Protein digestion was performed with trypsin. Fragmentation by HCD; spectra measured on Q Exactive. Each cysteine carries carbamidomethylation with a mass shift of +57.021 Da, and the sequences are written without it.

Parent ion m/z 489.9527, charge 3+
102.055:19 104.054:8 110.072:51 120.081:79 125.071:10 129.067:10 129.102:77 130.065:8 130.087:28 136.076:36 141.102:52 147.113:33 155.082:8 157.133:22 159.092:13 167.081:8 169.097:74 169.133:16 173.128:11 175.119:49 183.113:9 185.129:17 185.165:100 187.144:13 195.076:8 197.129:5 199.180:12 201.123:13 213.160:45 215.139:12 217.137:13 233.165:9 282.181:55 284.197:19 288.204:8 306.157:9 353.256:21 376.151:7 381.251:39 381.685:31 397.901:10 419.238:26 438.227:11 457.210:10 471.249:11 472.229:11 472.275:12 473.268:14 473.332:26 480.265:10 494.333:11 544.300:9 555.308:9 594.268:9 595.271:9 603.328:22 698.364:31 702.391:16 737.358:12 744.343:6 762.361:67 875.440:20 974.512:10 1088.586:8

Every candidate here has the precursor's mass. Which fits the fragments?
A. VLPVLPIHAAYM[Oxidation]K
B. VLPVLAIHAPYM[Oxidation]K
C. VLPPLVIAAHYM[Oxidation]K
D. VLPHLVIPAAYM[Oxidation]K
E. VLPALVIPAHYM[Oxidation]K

Final answer: E, VLPALVIPAHYM[Oxidation]K. The b and y ions that match come to 3 for A, 7 for B, 4 for C, 3 for D and 12 for E.

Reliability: 99%
Interpreted peaks:
| m/z | ion |
|---|---|
| 104.054 | imm M |
| 110.072 | imm H |
| 129.102 | y1-H2O |
| 130.087 | y1-NH3 |
| 136.076 | imm Y |
| 147.113 | y1 |
| 185.165 | a2 |
| 213.160 | b2 |
| 282.181 | internal-LPA |
| 284.197 | internal-ALV |
| 306.157 | internal-PAH |
| 353.256 | a4 |
| 381.251 | b4 |
| 381.685 | y6++ |
| 419.238 | internal-IPAH |
| 438.227 | y7++ |
| 457.210 | y3 |
| 494.333 | b5 |
| 544.300 | y9++ |
| 594.268 | y4 |
| 698.364 | y6-CH4SO |
| 762.361 | y6 |
| 875.440 | y7 |
| 974.512 | y8 |